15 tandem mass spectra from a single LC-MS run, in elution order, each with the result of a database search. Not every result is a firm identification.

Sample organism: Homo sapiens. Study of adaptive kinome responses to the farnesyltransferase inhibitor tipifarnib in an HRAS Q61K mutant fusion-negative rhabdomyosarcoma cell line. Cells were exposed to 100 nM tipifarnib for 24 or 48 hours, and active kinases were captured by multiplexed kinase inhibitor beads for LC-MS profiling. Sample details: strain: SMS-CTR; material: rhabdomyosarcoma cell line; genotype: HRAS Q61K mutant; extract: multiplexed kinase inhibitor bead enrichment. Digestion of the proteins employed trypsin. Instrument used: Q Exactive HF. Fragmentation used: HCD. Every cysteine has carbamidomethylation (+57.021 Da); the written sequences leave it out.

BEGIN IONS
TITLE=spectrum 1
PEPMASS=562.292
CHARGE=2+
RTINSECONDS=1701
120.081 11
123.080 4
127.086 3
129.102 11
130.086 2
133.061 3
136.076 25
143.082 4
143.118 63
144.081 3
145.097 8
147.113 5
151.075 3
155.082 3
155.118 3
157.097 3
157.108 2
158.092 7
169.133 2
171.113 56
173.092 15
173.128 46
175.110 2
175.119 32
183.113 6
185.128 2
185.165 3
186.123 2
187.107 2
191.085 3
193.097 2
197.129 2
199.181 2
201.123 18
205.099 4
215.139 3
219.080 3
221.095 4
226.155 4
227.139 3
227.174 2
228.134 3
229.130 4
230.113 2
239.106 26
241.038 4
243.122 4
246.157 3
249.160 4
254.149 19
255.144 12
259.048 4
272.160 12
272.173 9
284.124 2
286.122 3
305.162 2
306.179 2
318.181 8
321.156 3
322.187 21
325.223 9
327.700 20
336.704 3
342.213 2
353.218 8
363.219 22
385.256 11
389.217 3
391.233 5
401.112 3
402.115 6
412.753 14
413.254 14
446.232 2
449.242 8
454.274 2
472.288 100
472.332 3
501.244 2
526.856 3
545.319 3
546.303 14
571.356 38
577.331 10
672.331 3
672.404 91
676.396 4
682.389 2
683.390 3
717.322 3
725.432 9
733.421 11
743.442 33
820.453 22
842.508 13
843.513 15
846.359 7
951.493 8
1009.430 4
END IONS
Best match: ATMSGVTTSLR
How sure: 90%
Next best: nothing close
Modified residues: none; Formula: C45H82N14O17S
Assigned peaks: 175.12 y_1+; 577.33 y_5+; 676.40 y_6+; 733.42 y_7+; 820.45 y_8+; 951.49 y_9+; 173.09 b_2+; 157.11 y_1-H2O+; 158.09 y_1-NH3+; 155.08 b_2-H2O+; 286.12 b_3-H2O+; 145.10 a_2+

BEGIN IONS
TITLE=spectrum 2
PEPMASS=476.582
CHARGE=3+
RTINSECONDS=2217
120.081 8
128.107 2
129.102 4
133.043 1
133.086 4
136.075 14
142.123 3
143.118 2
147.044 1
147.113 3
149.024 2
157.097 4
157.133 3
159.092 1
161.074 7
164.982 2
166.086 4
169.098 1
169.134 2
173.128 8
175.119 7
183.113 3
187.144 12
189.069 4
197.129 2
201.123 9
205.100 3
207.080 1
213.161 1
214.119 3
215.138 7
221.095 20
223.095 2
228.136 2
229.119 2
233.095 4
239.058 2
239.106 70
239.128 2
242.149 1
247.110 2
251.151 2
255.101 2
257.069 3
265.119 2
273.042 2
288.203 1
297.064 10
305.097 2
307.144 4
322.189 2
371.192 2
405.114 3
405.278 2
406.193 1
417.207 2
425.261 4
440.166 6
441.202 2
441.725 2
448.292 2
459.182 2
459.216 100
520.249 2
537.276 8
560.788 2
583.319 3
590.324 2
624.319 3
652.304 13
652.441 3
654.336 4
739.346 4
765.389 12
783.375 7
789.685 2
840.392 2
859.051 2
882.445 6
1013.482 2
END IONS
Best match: VTLTMVENDHIR
How sure: 90%
Next best: nothing close
Modified residues: none; Formula: C60H102N18O20S
Assigned peaks: 175.12 y_1+; 288.20 y_2+; 425.26 y_3+; 654.34 y_5+; 783.38 y_6+; 882.45 y_7+; 441.73 y_7++; 1013.48 y_8+; 201.12 b_2+; 183.11 b_2-H2O+; 173.13 a_2+

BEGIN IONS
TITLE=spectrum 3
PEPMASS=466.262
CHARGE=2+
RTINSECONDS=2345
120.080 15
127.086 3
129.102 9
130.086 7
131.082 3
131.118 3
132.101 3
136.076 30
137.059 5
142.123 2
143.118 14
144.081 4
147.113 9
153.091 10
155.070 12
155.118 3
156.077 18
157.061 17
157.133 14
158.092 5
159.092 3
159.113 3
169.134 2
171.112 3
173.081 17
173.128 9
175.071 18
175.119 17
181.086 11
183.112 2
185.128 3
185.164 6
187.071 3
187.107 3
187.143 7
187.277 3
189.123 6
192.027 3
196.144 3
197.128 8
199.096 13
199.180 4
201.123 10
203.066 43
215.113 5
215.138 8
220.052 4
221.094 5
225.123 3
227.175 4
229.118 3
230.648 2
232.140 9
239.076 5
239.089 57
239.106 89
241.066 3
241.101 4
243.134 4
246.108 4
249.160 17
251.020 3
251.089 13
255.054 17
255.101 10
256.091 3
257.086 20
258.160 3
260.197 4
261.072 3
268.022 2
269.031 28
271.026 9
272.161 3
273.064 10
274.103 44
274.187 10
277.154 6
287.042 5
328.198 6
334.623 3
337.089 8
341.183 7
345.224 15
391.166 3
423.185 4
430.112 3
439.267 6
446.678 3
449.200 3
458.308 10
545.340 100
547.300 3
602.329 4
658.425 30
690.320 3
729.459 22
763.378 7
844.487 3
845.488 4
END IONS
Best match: SDAISIIGR
How sure: 99%
Next best: nothing close
Modified residues: none; Formula: C39H70N12O14
Assigned peaks: 175.12 y_1+; 232.14 y_2+; 345.22 y_3+; 458.31 y_4+; 545.34 y_5+; 658.43 y_6+; 729.46 y_7+; 844.49 y_8+; 203.07 b_2+; 274.10 b_3+; 158.09 y_1-NH3+; 215.11 y_2-NH3+; 328.20 y_3-NH3+; 256.09 b_3-H2O+; 175.07 a_2+; 246.11 a_3+; 272.16 AIS internal; 845.49 y_8+ isotope

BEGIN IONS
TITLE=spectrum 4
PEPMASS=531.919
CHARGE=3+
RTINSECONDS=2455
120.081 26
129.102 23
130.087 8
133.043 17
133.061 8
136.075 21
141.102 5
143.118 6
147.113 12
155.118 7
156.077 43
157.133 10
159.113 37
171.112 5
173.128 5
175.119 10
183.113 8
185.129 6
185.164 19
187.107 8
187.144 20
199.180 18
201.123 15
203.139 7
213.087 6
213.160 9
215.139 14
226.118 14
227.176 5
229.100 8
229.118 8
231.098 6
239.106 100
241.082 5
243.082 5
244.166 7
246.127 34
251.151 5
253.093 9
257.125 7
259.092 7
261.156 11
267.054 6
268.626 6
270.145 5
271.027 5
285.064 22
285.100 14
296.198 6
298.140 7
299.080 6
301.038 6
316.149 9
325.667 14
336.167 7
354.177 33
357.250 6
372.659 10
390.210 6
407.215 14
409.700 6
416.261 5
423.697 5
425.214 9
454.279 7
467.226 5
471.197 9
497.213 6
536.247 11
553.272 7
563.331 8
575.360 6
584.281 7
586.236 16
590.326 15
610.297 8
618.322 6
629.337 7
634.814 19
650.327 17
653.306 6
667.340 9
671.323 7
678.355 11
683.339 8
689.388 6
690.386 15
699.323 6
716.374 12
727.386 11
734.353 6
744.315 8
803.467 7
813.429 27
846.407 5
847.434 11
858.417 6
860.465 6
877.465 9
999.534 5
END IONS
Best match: CLAFHDISPQAPTH
How sure: 99%
Next best: nothing close
Modified residues: only the fixed ones; Formula: C70H104N20O21S
Assigned peaks: 156.08 y_1+; 257.13 y_2+; 354.18 y_3+; 425.21 y_4+; 553.27 y_5+; 650.33 y_6+; 325.67 y_6++; 744.32 b_6+; 372.66 b_6++; 336.17 y_3-H2O+; 536.25 y_5-NH3+; 268.63 y_5-NH3++; 133.04 a_1+; 246.13 a_2+; 270.15 APT internal; 298.14 DIS-H2O internal; 316.15 DIS internal; 471.20 AFHD internal; 120.08 imm(F)

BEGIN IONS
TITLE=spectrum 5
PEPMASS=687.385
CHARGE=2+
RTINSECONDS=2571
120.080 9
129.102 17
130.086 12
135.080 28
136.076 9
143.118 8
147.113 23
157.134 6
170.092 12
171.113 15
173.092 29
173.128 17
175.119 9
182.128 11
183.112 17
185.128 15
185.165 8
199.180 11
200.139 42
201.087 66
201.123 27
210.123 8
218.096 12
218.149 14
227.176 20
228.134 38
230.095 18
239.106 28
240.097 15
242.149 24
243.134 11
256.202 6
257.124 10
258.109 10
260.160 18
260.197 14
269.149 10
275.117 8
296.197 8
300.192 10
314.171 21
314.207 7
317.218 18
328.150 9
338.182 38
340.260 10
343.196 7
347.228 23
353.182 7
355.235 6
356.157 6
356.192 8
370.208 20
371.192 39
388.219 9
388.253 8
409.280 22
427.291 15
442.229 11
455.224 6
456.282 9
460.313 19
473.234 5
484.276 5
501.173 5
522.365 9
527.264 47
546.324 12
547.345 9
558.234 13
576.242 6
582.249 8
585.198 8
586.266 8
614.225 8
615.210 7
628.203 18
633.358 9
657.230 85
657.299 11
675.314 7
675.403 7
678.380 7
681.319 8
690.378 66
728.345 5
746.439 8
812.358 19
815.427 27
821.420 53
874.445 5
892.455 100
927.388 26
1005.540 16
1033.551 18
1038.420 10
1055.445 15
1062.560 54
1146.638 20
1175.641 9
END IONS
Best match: QVLGTEAQSSLLK
How sure: 90%
Next best: nothing close
Modified residues: none; Formula: C59H104N16O21
Assigned peaks: 147.11 y_1+; 260.20 y_2+; 460.31 y_4+; 547.35 y_5+; 675.40 y_6+; 746.44 y_7+; 1033.55 y_10+; 1146.64 y_11+; 228.13 b_2+; 129.10 y_1-H2O+; 130.09 y_1-NH3+; 210.12 b_2-H2O+; 200.14 a_2+; 678.38 precursor-H2O++

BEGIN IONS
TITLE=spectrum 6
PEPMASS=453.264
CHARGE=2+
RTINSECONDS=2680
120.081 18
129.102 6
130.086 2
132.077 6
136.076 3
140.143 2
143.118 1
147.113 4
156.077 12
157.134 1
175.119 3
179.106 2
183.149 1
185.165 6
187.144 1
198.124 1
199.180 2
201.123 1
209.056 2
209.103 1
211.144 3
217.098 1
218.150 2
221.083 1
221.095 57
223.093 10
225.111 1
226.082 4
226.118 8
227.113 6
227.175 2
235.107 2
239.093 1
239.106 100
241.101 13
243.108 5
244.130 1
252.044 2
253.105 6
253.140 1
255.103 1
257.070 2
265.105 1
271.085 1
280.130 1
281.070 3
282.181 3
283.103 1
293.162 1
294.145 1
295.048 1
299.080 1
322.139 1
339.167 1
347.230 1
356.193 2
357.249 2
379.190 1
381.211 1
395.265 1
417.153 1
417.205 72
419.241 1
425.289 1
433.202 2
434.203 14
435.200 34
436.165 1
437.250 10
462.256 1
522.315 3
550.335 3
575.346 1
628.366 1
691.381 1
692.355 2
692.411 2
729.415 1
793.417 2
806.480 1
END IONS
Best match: NQLLPLAH
How sure: 60%
Next best: nothing close
Assigned peaks: 156.08 y_1+; 227.11 y_2+; 437.25 y_4+; 550.34 y_5+; 243.11 b_2+; 356.19 b_3+; 209.10 y_2-H2O+; 419.24 y_4-H2O+; 226.08 b_2-NH3+; 339.17 b_3-NH3+

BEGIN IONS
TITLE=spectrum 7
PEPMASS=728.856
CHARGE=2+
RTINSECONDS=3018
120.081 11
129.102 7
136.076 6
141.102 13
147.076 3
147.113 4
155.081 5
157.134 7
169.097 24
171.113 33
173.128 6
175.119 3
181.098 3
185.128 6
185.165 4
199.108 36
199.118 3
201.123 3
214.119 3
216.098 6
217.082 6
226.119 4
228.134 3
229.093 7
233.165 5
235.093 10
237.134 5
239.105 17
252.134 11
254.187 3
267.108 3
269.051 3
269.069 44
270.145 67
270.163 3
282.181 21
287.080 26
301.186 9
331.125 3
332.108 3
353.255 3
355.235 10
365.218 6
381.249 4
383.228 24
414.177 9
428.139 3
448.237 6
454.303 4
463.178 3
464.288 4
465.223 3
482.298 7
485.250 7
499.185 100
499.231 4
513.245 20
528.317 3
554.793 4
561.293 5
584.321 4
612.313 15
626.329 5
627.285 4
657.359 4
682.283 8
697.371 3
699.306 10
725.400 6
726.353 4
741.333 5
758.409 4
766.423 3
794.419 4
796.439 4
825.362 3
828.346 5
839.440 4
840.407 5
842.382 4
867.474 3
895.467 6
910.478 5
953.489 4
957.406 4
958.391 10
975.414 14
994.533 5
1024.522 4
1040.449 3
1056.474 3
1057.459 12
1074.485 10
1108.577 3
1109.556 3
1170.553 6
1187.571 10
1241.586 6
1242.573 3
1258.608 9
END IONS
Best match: TPALVFEHVNNTD
How sure: 99%
Next best: nothing close
Modified residues: none; Formula: C64H97N17O22
Assigned peaks: 235.09 y_2+; 463.18 y_4+; 699.31 y_6+; 828.35 y_7+; 975.41 y_8+; 1074.49 y_9+; 1187.57 y_10+; 1258.61 y_11+; 199.11 b_2+; 270.15 b_3+; 383.23 b_4+; 482.30 b_5+; 758.41 b_7+; 895.47 b_8+; 448.24 b_8++; 994.53 b_9+; 1108.58 b_10+; 554.79 b_10++; 217.08 y_2-H2O+; 331.13 y_3-H2O+; 332.11 y_3-NH3+; 682.28 y_6-NH3+; 957.41 y_8-H2O+; 958.39 y_8-NH3+; 1056.47 y_9-H2O+; 1057.46 y_9-NH3+; 1170.55 y_10-NH3+; 1241.59 y_11-NH3+; 181.10 b_2-H2O+; 252.13 b_3-H2O+; 365.22 b_4-H2O+; 464.29 b_5-H2O+; 171.11 a_2+; 355.24 a_4+; 454.30 a_5+; 867.47 a_8+; 141.10 PA-CO internal; 157.13 AL-CO internal; 169.10 PA internal; 185.13 AL internal; 214.12 VN internal; 216.10 NT internal; 229.09 NN internal; 237.13 HV internal; 267.11 EH internal; 282.18 PAL internal; 381.25 PALV internal; 414.18 FEH internal; 465.22 HVNN internal; 513.25 VFEH internal; 528.32 PALVF internal; 657.36 PALVFE internal; 120.08 imm(F)

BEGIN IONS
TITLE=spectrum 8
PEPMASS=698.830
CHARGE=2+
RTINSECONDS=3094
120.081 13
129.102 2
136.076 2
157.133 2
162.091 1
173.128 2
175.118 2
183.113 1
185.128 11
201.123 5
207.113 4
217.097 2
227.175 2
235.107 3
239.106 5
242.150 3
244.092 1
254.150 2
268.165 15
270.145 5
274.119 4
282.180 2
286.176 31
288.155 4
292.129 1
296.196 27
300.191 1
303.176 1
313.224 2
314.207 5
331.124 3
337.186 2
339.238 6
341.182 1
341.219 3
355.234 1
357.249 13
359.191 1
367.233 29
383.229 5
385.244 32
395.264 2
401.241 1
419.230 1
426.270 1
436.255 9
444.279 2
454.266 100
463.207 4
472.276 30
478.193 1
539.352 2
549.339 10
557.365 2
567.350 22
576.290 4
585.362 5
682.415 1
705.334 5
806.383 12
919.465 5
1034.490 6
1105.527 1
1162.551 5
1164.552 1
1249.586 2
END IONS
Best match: FSGADLTEICQR
How sure: 99%
Next best: nothing close
Modified residues: only the fixed ones; Formula: C58H93N17O21S
Assigned peaks: 175.12 y_1+; 303.18 y_2+; 463.21 y_3+; 576.29 y_4+; 705.33 y_5+; 806.38 y_6+; 919.47 y_7+; 1034.49 y_8+; 1105.53 y_9+; 1162.55 y_10+; 1249.59 y_11+; 235.11 b_2+; 292.13 b_3+; 478.19 b_5+; 217.10 b_2-H2O+; 274.12 b_3-H2O+; 207.11 a_2+; 120.08 imm(F)

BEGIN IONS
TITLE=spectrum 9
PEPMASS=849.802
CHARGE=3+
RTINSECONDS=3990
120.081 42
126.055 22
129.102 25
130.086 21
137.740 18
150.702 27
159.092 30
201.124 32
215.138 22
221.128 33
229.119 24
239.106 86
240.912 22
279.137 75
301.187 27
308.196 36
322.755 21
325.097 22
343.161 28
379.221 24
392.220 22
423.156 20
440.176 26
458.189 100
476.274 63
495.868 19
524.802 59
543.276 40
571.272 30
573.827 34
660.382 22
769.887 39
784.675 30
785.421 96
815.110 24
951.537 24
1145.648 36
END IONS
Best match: AAPPLPTQLQQQQPPPPPPPPPPR as its M+1 isotope
How sure: 60%
Next best: nothing close
Assigned peaks: 660.38 y_6+; 379.22 y_7++; 951.54 y_9+; 476.27 y_9++; 524.80 y_10++

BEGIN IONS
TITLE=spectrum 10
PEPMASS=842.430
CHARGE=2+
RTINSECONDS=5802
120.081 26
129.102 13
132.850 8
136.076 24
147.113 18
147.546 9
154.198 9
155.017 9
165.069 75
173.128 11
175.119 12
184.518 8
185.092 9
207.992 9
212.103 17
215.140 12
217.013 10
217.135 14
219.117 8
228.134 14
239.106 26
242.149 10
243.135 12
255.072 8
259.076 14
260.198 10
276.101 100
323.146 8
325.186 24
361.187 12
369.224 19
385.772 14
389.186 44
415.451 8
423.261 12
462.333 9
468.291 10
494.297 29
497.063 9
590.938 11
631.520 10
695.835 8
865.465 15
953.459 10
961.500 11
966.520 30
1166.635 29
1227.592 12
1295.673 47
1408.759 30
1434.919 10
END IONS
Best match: M[Oxidation]QIESLTEELAYLK
How sure: 99%
Next best: nothing close
Modified residues: oxidation on M1; Formula: C74H122N16O26S
Assigned peaks: 147.11 y_1+; 260.20 y_2+; 423.26 y_3+; 494.30 y_4+; 865.47 y_7+; 966.52 y_8+; 1166.64 y_10+; 1295.67 y_11+; 1408.76 y_12+; 276.10 b_2+; 389.19 b_3+; 129.10 y_1-H2O+; 212.10 b_2-CH4SO+; 259.08 b_2-NH3+; 325.19 b_3-CH4SO+; 361.19 a_3+; 215.14 LT internal; 242.15 QI internal; 243.14 IE internal; 136.08 imm(Y)

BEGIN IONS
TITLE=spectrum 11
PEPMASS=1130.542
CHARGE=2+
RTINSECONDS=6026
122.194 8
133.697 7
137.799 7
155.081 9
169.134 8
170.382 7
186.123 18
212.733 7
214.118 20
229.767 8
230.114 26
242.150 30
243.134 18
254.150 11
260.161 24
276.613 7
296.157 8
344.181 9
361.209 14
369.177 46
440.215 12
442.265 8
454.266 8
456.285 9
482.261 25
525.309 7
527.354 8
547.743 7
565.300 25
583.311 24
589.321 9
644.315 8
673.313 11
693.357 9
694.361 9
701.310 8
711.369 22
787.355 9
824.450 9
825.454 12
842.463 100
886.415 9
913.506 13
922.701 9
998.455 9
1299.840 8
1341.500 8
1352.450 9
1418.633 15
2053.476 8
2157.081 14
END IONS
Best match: NVSTGDVNVEM[Oxidation]NAAPGVDLTQL
How sure: 90%
Next best: nothing close
Modified residues: oxidation on M11; Formula: C93H154N26O37S
Assigned peaks: 260.16 y_2+; 361.21 y_3+; 589.32 y_5+; 842.46 y_8+; 913.51 y_9+; 214.12 b_2+; 673.31 b_7+; 787.36 b_8+; 886.42 b_9+; 1418.63 b_14+; 242.15 y_2-H2O+; 243.13 y_2-NH3+; 344.18 y_3-NH3+; 456.29 y_4-H2O+; 824.45 y_8-H2O+; 998.46 b_10-NH3+; 186.12 a_2+; 155.08 PG internal; 230.11 TQ internal; 254.15 PGV internal; 369.18 PGVD internal; 482.26 PGVDL internal; 583.31 PGVDLT internal

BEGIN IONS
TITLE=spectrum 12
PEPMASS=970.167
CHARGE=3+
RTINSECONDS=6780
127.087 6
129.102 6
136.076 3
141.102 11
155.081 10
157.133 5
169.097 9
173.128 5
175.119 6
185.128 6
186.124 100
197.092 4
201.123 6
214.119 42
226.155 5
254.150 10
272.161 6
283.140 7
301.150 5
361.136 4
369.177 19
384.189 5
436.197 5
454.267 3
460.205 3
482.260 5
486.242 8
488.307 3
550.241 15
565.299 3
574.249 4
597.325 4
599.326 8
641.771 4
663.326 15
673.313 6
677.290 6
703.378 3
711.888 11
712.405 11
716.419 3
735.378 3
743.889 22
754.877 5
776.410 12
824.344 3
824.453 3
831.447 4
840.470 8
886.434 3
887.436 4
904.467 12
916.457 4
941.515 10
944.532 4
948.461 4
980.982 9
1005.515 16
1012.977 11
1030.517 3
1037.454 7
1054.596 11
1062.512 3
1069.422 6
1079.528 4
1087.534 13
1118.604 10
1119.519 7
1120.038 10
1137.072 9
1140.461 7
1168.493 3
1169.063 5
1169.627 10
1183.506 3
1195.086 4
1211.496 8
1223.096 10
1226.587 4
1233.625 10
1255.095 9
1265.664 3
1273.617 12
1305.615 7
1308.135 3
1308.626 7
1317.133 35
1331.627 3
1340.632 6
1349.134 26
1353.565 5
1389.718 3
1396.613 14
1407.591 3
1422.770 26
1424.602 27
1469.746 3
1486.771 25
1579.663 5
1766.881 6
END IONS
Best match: LASLETLDNGKPFQESYALDLDEVIK
How sure: 90%
Next best: nothing close
Modified residues: none; Formula: C130H206N30O45
Assigned peaks: 488.31 y_4+; 716.42 y_6+; 831.45 y_7+; 944.53 y_8+; 1265.66 y_11+; 1766.88 y_15+; 185.13 b_2+; 272.16 b_3+; 129.10 y_1-H2O+; 254.15 b_3-H2O+; 597.33 b_6-H2O+; 1030.52 b_19-H2O++; 157.13 a_2+; 136.08 imm(Y)

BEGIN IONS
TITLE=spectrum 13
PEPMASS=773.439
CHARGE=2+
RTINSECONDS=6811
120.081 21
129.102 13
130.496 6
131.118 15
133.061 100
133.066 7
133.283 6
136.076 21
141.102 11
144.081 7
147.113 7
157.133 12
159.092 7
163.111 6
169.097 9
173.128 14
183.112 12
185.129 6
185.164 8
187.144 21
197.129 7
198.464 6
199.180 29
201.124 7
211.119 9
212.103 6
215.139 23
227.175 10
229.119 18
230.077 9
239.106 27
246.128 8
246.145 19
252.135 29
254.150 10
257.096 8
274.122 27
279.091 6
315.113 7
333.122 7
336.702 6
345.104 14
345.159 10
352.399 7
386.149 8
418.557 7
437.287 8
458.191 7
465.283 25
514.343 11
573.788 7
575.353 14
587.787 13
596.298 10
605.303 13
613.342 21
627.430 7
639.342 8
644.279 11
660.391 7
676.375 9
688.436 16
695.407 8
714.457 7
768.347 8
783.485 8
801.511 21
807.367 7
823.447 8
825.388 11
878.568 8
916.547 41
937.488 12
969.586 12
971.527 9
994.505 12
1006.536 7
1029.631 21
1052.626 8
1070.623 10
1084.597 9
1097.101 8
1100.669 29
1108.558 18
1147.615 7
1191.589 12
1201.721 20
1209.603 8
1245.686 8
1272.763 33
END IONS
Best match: LCATAIDILTTVVR
How sure: 99%
Next best: nothing close
Modified residues: only the fixed ones; Formula: C67H120N18O21S
Assigned peaks: 575.35 y_5+; 688.44 y_6+; 801.51 y_7+; 916.55 y_8+; 1029.63 y_9+; 1100.67 y_10+; 1201.72 y_11+; 1272.76 y_12+; 274.12 b_2+; 345.16 b_3+; 971.53 b_9+; 246.13 a_2+; 315.11 CAT-H2O internal; 333.12 CAT internal

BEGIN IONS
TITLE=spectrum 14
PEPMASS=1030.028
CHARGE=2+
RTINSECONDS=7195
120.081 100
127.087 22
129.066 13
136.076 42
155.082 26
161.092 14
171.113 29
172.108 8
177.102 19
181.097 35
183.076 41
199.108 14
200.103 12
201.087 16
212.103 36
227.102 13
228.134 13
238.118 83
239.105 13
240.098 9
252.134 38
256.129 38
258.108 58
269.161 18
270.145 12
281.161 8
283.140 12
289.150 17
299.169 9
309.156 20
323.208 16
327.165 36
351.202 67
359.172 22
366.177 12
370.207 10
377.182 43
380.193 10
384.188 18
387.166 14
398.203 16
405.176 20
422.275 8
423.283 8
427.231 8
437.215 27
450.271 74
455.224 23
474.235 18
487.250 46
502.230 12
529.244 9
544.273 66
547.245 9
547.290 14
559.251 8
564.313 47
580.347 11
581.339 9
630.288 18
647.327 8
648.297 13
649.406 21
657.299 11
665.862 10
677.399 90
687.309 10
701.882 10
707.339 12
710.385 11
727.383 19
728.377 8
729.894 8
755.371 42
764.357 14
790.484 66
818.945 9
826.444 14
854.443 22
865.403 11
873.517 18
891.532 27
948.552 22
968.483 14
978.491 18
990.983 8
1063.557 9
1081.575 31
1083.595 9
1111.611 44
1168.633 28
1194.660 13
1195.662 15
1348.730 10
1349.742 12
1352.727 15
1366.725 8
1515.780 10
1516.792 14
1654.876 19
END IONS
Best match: EAGFPPGVVNIITGYGPTAGAA
How sure: 99%
Next best: nothing close
Modified residues: none; Formula: C94H143N23O29
Assigned peaks: 161.09 y_2+; 289.15 y_4+; 487.25 y_6+; 544.27 y_7+; 707.34 y_8+; 764.36 y_9+; 865.40 y_10+; 978.49 y_11+; 1654.88 y_18+; 201.09 b_2+; 258.11 b_3+; 405.18 b_4+; 502.23 b_5+; 755.37 b_8+; 854.44 b_9+; 968.48 b_10+; 1081.58 b_11+; 1194.66 b_12+; 1352.73 b_14+; 1515.78 b_15+; 200.10 y_3-H2O+; 183.08 b_2-H2O+; 240.10 b_3-H2O+; 387.17 b_4-H2O+; 1063.56 b_11-H2O+; 377.18 a_4+; 474.24 a_5+; 826.44 a_9+; 238.12 GPT-H2O internal; 252.13 PPG internal; 256.13 GPT internal; 270.15 PTA internal; 327.17 GPTA internal; 351.20 PPGV internal; 370.21 GVVN internal; 398.20 PTAGA internal; 450.27 PPGVV internal; 564.31 PPGVVN internal; 580.35 PGVVNI internal; 120.08 imm(F); 136.08 imm(Y); 1195.66 b_12+ isotope; 1516.79 b_15+ isotope

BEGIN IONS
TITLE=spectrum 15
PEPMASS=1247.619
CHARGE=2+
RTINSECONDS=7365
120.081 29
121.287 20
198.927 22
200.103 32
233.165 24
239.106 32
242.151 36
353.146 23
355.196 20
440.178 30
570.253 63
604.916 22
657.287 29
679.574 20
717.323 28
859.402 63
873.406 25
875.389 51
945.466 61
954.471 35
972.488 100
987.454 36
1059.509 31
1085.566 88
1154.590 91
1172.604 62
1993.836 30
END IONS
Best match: LPSGLGCSTVLSPEGSAQFAAQIFG
How sure: 60%
Next best: nothing close
Assigned peaks: 355.20 b_4+; 873.41 b_9+; 972.49 b_10+; 1085.57 b_11+; 1172.60 b_12+; 954.47 b_10-H2O+; 1154.59 b_12-H2O+; 200.10 AQ internal; 242.15 QI internal; 570.25 PEGSAQ internal; 120.08 imm(F)